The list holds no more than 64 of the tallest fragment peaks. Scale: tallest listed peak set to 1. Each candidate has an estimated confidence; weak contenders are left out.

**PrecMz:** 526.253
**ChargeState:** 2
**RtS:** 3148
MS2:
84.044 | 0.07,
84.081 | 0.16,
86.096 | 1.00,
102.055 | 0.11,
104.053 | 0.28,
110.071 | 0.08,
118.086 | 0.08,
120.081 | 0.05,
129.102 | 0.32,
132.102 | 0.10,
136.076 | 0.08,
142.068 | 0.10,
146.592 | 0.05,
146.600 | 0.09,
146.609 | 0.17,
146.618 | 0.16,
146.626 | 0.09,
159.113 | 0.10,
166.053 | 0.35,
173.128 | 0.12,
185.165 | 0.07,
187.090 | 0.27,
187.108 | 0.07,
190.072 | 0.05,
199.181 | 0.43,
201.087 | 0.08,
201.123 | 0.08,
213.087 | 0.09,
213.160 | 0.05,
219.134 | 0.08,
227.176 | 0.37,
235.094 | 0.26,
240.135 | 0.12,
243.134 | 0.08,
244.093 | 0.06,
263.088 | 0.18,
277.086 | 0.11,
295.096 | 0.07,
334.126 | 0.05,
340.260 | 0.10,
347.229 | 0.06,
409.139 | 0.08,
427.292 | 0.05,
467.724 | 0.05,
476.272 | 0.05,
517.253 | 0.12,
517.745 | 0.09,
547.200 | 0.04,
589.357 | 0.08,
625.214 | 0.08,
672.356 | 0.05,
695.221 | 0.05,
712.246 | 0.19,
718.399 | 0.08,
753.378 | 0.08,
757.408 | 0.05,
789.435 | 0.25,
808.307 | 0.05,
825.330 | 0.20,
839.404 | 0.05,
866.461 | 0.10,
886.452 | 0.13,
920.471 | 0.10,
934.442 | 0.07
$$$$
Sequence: LLISSENEM[+15.9949]
Posterior probability: 99%
Formula: C43H74N10O18S | Monoisotopic mass: 1050.4903 Da | Matched intensity: 49% | Backbone bonds with an ion: 6 of 8 | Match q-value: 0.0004 | Precursor neutral mass: 1050.491 Da
Matched peaks:
y1+	166.053
y2+	295.096
y3+	409.139
y5+	625.214
y6+	712.246
y7+	825.330
b2+	227.176
b3+	340.260
b4+	427.292
b7+	757.408
b8+	886.452
y2-H2O+	277.086
y6-NH3+	695.221
y7-NH3+	808.307
a2+	199.181
prec-H2O++	517.253
internal-IS-CO	173.128
internal-IS	201.123
internal-EN	244.093
Imm-E-H2O	84.044
Imm-L/I	86.096
Imm-E	102.055
Imm-M	104.053

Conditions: The material is from Homo sapiens. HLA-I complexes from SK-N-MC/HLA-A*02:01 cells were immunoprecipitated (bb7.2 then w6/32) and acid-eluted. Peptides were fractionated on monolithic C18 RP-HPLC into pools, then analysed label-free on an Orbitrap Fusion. Experimental condition: run type: fraction series; strain: SK-N-MC expressing HLA-A*02:01; material: cells; health: Ewing sarcoma; treatment: interferon gamma; dose: 100 IU/mL; time: 24 h; extract: HLA class I peptides (bb7.2 immunoprecipitation); fraction: 8. Peptides analyzed as is, no protease digest. Spectra from Orbitrap Fusion, fragmentation method HCD.